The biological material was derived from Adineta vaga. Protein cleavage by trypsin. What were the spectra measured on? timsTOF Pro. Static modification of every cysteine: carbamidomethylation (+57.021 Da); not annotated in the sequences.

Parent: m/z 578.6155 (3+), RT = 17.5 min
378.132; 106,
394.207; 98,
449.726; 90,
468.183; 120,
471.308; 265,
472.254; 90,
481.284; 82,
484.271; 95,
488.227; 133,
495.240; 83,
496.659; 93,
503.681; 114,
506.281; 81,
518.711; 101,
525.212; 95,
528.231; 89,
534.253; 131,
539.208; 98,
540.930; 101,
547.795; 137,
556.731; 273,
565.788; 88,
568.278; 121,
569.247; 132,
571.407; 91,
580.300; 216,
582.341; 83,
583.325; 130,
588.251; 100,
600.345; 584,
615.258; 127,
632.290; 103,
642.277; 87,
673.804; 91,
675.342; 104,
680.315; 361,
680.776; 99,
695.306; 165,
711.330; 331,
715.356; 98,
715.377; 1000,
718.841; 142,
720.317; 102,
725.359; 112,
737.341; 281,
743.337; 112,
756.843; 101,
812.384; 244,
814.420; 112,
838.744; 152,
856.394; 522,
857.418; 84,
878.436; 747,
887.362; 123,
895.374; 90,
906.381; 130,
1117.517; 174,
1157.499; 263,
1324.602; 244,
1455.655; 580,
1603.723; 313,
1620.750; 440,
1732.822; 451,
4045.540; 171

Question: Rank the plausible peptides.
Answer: IFNHSEQYDEARPK (confidence 99%)

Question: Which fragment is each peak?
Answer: 468.183 (NHSE internal), 471.308 (y(4)), 495.240 (b(4)-NH3), 568.278 (y(9)++), 582.341 (y(5)-H2O), 583.325 (y(5)-NH3), 600.345 (y(5)), 680.315 (y(11)++), 715.377 (y(6)), 737.341 (y(12)++), 856.394 (b(7)), 878.436 (y(7)), 1117.517 (y(9)-H2O), 1455.655 (y(12)-H2O), 1603.723 (y(13)-NH3), 1620.750 (y(13))

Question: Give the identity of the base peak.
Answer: The ion at m/z 715.377 is y(6), corresponding to the last 6 residues (DEARPK), charge 1+.

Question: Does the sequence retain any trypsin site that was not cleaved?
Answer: None were missed.